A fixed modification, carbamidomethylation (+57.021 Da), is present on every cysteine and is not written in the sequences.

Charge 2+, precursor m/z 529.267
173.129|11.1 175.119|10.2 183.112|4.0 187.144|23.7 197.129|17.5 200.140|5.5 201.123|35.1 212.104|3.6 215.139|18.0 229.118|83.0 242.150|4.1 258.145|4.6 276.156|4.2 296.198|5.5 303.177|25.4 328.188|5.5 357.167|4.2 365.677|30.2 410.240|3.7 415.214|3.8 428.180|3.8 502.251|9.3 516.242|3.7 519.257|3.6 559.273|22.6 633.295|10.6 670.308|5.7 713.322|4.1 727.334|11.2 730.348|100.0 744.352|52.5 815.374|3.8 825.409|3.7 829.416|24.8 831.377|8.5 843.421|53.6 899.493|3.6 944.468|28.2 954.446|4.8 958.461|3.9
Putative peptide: VEVPNTDQR (confidence 99%)
Mods: none | Calculated monoisotopic mass: 1056.5200 Da | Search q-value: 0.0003
Identified fragments: 730.348 y6; 229.118 b2; 201.123 a2; 365.677 y6^2+; 303.177 y2; 829.416 y7; 197.129 internal VP; 633.295 y5; 175.119 y1; 328.188 b3; 357.167 y6-NH3^2+; 713.322 y6-NH3; 958.461 y8; 415.214 y7^2+; 428.180 internal PNTD; 212.104 internal PN; 519.257 y4
Apparently also in the isolation window: ITVGQGPEEK (2+, m/z 529.28): 215.139 b2; 276.156 y2; 502.251 y4; 559.273 y5; 744.352 y7; 843.421 y8; 944.468 y9

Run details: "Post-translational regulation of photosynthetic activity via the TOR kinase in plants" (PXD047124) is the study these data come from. The analysed material came from Nicotiana benthamiana. Experimental condition: material: leaf; treatment: biotin labelling; time: 2 h; extract: streptavidin enrichment of biotinylated proteins. The peptides come from proteins digested with trypsin. Mass spectrometer Q Exactive, fragmentation HCD.